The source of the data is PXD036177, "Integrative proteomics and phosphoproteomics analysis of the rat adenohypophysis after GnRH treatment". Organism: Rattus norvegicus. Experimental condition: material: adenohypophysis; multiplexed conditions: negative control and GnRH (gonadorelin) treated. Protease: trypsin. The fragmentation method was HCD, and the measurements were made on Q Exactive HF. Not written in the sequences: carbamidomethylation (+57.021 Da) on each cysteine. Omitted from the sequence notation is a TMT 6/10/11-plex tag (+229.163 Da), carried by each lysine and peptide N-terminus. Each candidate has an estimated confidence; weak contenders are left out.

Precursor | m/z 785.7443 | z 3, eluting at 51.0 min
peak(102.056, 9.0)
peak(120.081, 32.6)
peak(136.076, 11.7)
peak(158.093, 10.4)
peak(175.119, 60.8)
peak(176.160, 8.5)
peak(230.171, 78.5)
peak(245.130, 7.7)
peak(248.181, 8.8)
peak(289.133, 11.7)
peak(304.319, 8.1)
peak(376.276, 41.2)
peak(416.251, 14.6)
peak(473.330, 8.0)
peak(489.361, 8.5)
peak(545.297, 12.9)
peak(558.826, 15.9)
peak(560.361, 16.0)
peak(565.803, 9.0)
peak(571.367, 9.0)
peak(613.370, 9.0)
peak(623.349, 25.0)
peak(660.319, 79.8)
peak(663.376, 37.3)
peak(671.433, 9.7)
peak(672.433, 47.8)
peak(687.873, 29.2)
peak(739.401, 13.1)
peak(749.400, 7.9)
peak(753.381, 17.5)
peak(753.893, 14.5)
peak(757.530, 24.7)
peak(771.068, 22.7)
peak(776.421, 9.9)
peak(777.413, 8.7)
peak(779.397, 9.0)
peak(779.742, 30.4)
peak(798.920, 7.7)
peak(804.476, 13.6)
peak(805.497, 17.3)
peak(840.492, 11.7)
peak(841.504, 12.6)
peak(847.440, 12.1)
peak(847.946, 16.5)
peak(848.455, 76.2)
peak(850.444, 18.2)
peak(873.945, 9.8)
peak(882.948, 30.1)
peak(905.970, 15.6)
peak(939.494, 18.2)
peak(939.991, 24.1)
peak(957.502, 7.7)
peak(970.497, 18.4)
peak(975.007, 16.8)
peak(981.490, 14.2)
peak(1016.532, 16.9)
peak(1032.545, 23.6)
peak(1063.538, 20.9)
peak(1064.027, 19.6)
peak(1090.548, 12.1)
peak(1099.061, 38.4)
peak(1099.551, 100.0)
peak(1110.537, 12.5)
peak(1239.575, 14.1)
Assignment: WEDVKEEMTSALATMR
Est. probability: 99%
Next best: none found
Molecular formula: C96[13C]8H169N23[15N]2O32S2
Calculated mass: 2354.2016 Da
Precursor mass error: +4.0 ppm
Share of listed intensity explained: 53%
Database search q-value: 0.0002
Species: Rattus norvegicus
Order not fixed by the main ion series: T14-M15
Marked peaks:
- 102.06: imm. E
- 158.09: y1-NH3
- 175.12: y1
- 230.17: cleaved tag
- 289.13: y2-NH3
- 416.25: b1
- 545.30: b2
- 558.83: b5++
- 623.35: b6++
- 660.32: b3
- 687.87: b7++
- 749.40: y7
- 753.38: b8++
- 779.74: parent-H2O+++
- 798.92: y12++
- 847.44: b10++
- 847.95: b10++ isotope
- 848.46: y13++
- 850.44: y8
- 873.95: b11-H2O++
- 882.95: b11++
- 905.97: y14++
- 939.49: b12++
- 939.99: b12++ isotope
- 970.50: y15++
- 975.01: b13++
- 981.49: y9
- 1016.53: b14-H2O++
- 1110.54: y10
- 1239.58: y11